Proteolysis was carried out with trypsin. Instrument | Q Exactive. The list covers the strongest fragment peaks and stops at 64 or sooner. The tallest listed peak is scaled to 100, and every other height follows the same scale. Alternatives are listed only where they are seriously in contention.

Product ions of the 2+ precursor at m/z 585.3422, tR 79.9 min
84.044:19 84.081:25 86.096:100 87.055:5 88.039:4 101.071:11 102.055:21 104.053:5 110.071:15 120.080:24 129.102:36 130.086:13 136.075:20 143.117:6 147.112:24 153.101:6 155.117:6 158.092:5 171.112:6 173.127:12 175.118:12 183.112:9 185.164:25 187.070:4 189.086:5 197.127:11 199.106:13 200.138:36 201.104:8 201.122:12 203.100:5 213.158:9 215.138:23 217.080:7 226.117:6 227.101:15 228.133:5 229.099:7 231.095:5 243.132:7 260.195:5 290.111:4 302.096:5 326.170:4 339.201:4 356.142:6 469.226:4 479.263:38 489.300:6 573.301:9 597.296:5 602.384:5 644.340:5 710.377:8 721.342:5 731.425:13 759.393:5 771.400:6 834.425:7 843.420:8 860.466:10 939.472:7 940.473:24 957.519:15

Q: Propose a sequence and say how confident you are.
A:
  VLPEEITQLK (firm)

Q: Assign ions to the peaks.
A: 147.112 y1 | 260.195 y2 | 489.300 y4 | 602.384 y5 | 731.425 y6 | 860.466 y7 | 957.519 y8 | 479.263 y8++ | 213.158 b2 | 129.102 y1-H2O | 130.086 y1-NH3 | 185.164 a2 | 356.142 int PEE | 469.226 int LPEE | 84.044 imm(E-H2O) | 84.081 imm(K-NH3) | 86.096 imm(L/I) | 101.071 imm(Q) | 102.055 imm(E)